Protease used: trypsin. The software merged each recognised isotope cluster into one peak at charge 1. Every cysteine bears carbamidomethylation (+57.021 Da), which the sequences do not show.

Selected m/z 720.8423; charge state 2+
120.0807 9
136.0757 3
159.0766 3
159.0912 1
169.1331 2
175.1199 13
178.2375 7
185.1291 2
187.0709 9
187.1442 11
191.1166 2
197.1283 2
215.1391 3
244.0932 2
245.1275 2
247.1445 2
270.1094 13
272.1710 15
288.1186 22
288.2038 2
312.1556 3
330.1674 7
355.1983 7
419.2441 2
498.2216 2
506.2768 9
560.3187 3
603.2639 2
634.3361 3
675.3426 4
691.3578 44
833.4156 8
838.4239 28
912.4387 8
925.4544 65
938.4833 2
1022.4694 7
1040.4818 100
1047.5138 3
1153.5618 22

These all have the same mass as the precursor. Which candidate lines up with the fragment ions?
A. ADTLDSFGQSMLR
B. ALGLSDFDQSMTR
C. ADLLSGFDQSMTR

Selected: A, ADTLDSFGQSMLR.

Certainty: very high, 99%
Peak identities:
imm(F)	120.0807
a2	159.0766
y1	175.1199
b2	187.0709
internal-TL-CO	187.1442
internal-TL-H2O	197.1283
internal-TL	215.1391
b3-H2O	270.1094
b3	288.1186
y2	288.2038
internal-DTL-H2O	312.1556
internal-DTL	330.1674
y3	419.2441
b5-H2O	498.2216
y4	506.2768
b6	603.2639
y5	634.3361
y6	691.3578
y7	838.4239
y8	925.4544
y9-H2O	1022.4694
y9	1040.4818
y10	1153.5618